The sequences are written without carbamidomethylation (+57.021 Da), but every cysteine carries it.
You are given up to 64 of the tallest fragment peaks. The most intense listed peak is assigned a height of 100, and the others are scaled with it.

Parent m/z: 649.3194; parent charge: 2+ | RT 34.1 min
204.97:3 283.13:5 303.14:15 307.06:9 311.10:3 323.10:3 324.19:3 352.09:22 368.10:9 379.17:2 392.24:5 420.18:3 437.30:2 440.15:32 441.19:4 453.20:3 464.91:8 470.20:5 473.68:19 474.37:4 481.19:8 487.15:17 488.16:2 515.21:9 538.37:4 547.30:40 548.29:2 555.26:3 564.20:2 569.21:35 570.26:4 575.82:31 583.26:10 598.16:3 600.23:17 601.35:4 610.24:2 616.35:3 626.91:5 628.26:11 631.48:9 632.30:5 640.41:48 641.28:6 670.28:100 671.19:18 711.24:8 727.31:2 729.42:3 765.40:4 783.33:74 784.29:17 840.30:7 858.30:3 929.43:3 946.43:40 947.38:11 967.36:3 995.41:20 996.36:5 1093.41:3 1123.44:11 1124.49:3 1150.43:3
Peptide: FGFYLTEHQR, confident
Formula: C61H84N16O16
Calculated monoisotopic mass: 1296.6251 Da
Error: -0.7 ppm
Backbone bonds with an ion: 9 of 9
Order not fixed by the main ion series: none
Peaks accounted for:
ion	m/z
y2+	303.14
y3+	440.15
y4+	569.21
y5+	670.28
y6+	783.33
y6++	392.24
y7+	946.43
y7++	473.68
y8+	1093.41
y8++	547.30
y9+	1150.43
y9++	575.82
b2+	204.97
b3+	352.09
b4+	515.21
b5+	628.26
b6+	729.42
b7+	858.30
b8+	995.41
b9+	1123.44
y6-H2O+	765.40
y7-NH3+	929.43
b5-H2O+	610.24
b6-H2O+	711.24
b7-H2O+	840.30
a4+	487.15
a5+	600.23
parent-H2O++	640.41
y3+ isotope	441.19
y4+ isotope	570.26
y5+ isotope	671.19
y6+ isotope	784.29
y7+ isotope	947.38
b8+ isotope	996.36
b9+ isotope	1124.49

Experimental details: The sample: run type: standard; material: synthetic tryptic peptide pool. Acquisition: CID on Orbitrap Fusion ETD. Fragments were measured at unit resolution, so match them within 0.5 m/z. Source: synthetic peptides.